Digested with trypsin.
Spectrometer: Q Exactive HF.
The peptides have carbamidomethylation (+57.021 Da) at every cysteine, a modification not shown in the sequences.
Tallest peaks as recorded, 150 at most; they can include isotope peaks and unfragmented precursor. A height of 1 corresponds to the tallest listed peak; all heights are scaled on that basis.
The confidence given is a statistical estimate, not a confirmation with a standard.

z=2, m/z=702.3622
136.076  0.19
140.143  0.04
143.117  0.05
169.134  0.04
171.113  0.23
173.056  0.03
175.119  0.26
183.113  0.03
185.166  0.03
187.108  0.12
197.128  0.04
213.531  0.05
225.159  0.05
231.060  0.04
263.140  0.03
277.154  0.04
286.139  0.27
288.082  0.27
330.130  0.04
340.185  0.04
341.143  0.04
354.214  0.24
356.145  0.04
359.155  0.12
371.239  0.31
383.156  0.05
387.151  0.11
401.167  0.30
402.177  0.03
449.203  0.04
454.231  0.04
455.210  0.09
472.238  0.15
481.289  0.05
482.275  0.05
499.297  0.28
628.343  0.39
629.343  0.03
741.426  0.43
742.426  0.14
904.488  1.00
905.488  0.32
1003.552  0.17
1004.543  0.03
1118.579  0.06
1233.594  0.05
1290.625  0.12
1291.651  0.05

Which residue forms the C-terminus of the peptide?
Arginine [R].

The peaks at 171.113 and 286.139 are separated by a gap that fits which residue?
Taking the difference yields 115.026, in agreement with aspartate (D), residue mass 115.027.

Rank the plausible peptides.
- LGDDVYLEQPVR (secure)

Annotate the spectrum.
175.119 → y1
371.239 → y3
499.297 → y4
628.343 → y5
741.426 → y6
904.488 → y7
1003.552 → y8
1118.579 → y9
1233.594 → y10
1290.625 → y11
171.113 → b2
286.139 → b3
401.167 → b4
354.214 → y3-17
481.289 → y4-18
482.275 → y4-17
383.156 → b4-18
143.117 → a2
169.134 → internal PV-28
173.056 → internal GD
197.128 → internal PV
231.060 → internal DD
263.140 → internal VY
277.154 → internal YL
288.082 → internal GDD
330.130 → internal DDV
387.151 → internal GDDV
454.231 → internal EQPV
136.076 → imm Y
629.343 → y5+i
742.426 → y6+i
905.488 → y7+i

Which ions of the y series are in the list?
y1, y3, y4, y5, y6, y7, y8, y9, y10 and y11.

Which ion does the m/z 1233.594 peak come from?
At m/z 1233.594: y10, corresponding to the last 10 residues (DDVYLEQPVR), charge 1+.